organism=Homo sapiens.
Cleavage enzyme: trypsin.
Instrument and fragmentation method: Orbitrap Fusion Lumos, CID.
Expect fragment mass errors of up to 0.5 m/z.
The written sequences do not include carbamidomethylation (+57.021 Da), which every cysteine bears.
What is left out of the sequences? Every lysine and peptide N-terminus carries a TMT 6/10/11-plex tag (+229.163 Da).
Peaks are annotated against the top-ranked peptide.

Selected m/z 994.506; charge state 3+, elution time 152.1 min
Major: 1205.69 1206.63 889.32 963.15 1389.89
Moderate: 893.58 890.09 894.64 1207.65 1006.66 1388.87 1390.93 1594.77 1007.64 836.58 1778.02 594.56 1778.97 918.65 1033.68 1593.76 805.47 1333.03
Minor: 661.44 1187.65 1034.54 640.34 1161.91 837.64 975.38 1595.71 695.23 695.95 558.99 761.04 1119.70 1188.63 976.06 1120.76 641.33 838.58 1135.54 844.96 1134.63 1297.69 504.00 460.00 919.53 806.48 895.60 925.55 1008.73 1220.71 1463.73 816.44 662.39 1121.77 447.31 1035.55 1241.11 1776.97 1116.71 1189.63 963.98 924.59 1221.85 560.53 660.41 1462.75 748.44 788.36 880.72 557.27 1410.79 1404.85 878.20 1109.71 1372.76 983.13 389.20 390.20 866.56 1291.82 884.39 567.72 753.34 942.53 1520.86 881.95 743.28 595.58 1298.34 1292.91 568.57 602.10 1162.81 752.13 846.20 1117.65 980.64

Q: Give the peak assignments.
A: 640.34: y6 | 836.58: y8 | 893.58: y9 | 447.31: y9 2+ | 1006.66: y10 | 504.00: y10 2+ | 1119.70: y11 | 1220.71: y12 | 1291.82: y13 | 1388.87: y14 | 695.23: y14 2+ | 1776.97: y17 | 889.32: y17 2+ | 924.59: y18 2+ | 975.38: y19 2+ | 661.44: b5 | 748.44: b6 | 805.47: b7 | 918.65: b8 | 1033.68: b9 | 1134.63: b10 | 1205.69: b11 | 1462.75: b13 | 1593.76: b14 | 1116.71: b10-H2O | 1187.65: b11-H2O | 662.39: b5 isotope | 806.48: b7 isotope | 837.64: y8 isotope | 919.53: b8 isotope | 1034.54: b9 isotope | 1188.63: b11-H2O isotope | 1206.63: b11 isotope | 1221.85: y12 isotope | 1292.91: y13 isotope

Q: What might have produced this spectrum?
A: GASTDSGIDTAPCMPATILGPVHLAGSR
Estimated probability: 99%

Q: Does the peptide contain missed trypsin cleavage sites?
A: The peptide contains none.